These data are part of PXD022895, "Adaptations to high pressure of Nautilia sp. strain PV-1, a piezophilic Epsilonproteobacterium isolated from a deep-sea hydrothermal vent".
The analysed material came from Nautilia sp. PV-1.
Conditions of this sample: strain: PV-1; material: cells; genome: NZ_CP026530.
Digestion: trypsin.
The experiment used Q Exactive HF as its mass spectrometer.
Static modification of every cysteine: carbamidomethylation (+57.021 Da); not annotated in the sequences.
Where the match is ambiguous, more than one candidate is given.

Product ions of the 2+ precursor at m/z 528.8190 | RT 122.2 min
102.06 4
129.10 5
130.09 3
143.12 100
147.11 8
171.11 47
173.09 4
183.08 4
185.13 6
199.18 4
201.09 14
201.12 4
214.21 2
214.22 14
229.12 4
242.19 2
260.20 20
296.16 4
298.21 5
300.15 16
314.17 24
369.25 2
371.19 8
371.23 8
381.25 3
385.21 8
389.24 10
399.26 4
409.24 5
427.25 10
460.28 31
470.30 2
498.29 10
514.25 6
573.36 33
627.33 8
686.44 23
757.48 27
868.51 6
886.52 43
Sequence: AVEAIIAELK (secure)
PTMs: none; Molecular formula: C48H85N11O15; Monoisotopic mass: 1055.6227 Da; Bond coverage: 8 of 9; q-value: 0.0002; Measured neutral mass: 1055.623 Da
Fragment matches:
m/z 102.06: immonium E
m/z 129.10: y1-H2O
m/z 130.09: y1-NH3
m/z 143.12: a2
m/z 147.11: y1
m/z 171.11: b2
m/z 173.09: int(EA-CO)
m/z 183.08: int(EA-H2O)
m/z 185.13: int(AI)
m/z 201.09: int(EA)
m/z 201.12: int(VE-CO)
m/z 229.12: int(VE)
m/z 242.19: y2-H2O
m/z 260.20: y2
m/z 296.16: int(EAI-H2O)
m/z 298.21: int(AII)
m/z 300.15: b3
m/z 314.17: int(EAI)
m/z 369.25: int(AIIA)
m/z 371.19: b4
m/z 371.23: y3-H2O
m/z 389.24: y3
m/z 427.25: int(EAII)
m/z 460.28: y4
m/z 573.36: y5
m/z 686.44: y6
m/z 757.48: y7
m/z 868.51: y8-H2O
m/z 886.52: y8